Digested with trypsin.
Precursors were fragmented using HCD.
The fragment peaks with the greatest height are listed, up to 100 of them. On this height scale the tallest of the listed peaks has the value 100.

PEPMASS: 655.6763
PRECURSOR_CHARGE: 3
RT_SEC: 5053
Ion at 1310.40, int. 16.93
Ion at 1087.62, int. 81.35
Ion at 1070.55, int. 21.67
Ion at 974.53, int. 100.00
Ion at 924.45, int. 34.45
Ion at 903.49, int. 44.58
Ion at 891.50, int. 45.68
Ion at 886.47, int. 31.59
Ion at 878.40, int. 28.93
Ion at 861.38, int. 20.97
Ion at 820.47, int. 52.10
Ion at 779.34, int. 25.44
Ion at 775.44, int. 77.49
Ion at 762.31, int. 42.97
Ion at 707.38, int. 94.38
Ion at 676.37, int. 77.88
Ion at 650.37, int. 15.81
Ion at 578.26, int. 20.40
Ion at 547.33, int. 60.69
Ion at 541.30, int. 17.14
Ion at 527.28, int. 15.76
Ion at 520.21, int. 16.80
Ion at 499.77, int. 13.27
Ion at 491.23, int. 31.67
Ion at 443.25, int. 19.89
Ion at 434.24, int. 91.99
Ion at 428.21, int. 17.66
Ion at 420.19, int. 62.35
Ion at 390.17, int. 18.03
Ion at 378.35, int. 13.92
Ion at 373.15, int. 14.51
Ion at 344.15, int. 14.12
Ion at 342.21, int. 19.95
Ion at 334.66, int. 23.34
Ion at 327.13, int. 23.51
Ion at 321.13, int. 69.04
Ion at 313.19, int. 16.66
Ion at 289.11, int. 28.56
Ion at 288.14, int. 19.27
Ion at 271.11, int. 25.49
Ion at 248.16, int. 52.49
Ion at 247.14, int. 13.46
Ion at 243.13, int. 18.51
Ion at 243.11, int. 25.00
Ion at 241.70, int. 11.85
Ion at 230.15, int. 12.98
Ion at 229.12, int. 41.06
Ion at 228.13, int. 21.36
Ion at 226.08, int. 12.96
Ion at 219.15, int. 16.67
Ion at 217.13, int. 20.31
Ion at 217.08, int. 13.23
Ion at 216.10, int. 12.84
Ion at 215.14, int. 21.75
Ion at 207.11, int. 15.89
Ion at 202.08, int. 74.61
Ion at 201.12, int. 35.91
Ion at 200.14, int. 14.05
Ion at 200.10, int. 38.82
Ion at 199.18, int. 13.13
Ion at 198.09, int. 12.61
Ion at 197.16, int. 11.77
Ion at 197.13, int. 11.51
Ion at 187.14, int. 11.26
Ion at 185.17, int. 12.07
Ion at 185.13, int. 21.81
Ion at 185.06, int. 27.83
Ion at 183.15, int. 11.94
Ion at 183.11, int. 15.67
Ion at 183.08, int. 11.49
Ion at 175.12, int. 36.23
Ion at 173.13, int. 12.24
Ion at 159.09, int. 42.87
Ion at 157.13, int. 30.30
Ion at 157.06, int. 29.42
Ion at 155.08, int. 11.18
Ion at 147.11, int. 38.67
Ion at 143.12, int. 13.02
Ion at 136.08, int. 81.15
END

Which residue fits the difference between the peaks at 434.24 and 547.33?
Here the gap is 113.09, a match for leucine or isoleucine (L/I) with its residue mass of 113.08.

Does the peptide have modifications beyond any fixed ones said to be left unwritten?
No, none.

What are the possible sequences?
1) SNSFTNQVLAQVELWTK | firm

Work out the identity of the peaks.
147.11 = y1; 248.16 = y2; 434.24 = y3; 547.33 = y4; 676.37 = y5; 775.44 = y6; 903.49 = y7; 974.53 = y8; 1087.62 = y9; 202.08 = b2; 289.11 = b3; 779.34 = b7; 878.40 = b8; 230.15 = y2-18; 886.47 = y7-17; 443.25 = y7-18^2; 185.06 = b2-17; 271.11 = b3-18; 762.31 = b7-17; 861.38 = b8-17; 157.13 = internal-LA-28; 185.13 = internal-LA; 198.09 = internal-TN-18; 200.10 = internal-AQ; 200.14 = internal-QV-28; 201.12 = internal-VE-28; 215.14 = internal-EL-28; 216.10 = internal-TN; 228.13 = internal-QV; 229.12 = internal-VE; 243.11 = internal-NQ; 243.13 = internal-EL; 288.14 = internal-WT; 313.19 = internal-LAQ; 344.15 = internal-TNQ; 428.21 = internal-AQVE; 159.09 = imm. W